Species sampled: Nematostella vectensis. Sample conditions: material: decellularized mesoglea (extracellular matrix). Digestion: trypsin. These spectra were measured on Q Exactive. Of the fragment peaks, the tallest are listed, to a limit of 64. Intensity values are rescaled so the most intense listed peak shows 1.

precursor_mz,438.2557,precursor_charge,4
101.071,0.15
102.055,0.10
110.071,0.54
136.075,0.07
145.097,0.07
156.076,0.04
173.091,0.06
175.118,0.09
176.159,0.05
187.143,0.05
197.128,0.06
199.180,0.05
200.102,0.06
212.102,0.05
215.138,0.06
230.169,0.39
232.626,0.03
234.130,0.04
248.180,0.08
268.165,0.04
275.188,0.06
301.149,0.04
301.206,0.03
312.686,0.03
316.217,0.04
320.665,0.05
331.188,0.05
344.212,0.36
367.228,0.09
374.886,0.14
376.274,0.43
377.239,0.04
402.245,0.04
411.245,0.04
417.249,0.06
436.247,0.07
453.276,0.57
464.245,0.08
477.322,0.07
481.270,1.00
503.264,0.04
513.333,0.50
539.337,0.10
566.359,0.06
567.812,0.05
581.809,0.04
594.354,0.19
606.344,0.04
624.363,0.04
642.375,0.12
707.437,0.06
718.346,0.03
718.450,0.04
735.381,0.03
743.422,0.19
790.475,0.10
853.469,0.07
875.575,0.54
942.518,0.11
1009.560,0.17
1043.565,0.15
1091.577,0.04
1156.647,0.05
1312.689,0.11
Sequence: [TMT6plex]-NHIITAQTEHK[TMT6plex], very high
Theoretical neutral mass: 1748.9939 Da
Mass error: -0.1 ppm
Intensity explained: 71%
Bond coverage: 10 of 10
Residues whose order the peaks leave open: none
Matched peaks: imm(Q) at 101.07; imm(E) at 102.06; imm(H) at 110.07; int. TA-CO at 145.10; int. TA at 173.09; int. IT-CO at 187.14; int. IT-H2O at 197.13; int. AQ at 200.10; int. IT at 215.14; whole tag at 230.17; b2-NH3++ at 232.63; int. TAQ at 301.15; y3-H2O++ at 312.69; a1 at 316.22; b1 at 344.21; y1 at 376.27; y5++ at 436.25; a2 at 453.28; b2-NH3 at 464.25; b2 at 481.27; y2 at 513.33; a3 at 566.36; b3 at 594.35; y3-H2O at 624.36; y3 at 642.38; b4 at 707.44; y4 at 743.42; b5-H2O at 790.48; y5-H2O at 853.47; y6 at 942.52; y7 at 1043.57; y8 at 1156.65